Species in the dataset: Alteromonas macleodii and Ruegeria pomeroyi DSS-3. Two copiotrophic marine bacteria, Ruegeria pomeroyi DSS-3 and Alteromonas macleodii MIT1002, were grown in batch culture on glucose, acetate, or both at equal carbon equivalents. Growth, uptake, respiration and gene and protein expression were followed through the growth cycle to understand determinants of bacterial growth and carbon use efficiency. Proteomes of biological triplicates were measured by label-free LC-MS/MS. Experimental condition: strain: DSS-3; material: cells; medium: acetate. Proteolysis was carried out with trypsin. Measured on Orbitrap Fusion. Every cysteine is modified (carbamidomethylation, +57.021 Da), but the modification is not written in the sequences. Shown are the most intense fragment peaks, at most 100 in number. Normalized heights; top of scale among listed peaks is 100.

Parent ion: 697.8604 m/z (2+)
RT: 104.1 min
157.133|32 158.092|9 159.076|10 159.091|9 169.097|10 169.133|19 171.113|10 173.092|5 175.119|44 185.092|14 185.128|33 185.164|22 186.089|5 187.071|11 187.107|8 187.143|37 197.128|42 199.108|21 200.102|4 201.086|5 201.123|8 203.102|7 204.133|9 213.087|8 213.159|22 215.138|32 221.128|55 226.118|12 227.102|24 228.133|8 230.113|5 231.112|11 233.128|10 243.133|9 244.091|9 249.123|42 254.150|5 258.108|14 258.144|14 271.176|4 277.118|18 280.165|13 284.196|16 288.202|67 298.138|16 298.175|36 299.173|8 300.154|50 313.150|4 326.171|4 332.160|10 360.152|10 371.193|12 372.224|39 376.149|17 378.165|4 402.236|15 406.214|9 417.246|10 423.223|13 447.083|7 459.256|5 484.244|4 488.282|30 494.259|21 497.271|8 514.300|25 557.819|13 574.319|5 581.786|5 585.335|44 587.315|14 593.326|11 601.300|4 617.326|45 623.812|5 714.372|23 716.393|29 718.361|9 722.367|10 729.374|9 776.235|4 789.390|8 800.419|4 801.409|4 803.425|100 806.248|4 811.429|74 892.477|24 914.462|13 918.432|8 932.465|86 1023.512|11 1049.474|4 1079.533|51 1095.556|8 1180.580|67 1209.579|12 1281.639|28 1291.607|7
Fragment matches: y1-NH3 158.092, y1 175.119, a2 187.143, b2-H2O 197.128, b2 215.138, y2-NH3 271.176, y2 288.202, b3-H2O 298.175, internal VEA 300.154, internal TFE-H2O 360.152, internal TFE 378.165, y3 417.246, y4 488.282, y10-H2O^2+ 581.786, y5 617.326, y6 716.393, y7 803.425, y8-H2O 914.462, y8 932.465, y9 1079.533, y10 1180.580, y11 1281.639
Best match: ITTFESVEAELR
Match confidence: near certain
Other candidates: -
Mods: none
Formula: C61H99N15O22
Error: -1.9 ppm
Cleavages seen: 11 of 11
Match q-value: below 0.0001
Source protein: PpiC domain-containing protein (SPO2145, Q5LRI3)
Species: Ruegeria pomeroyi
Neutral mass: 1393.706 Da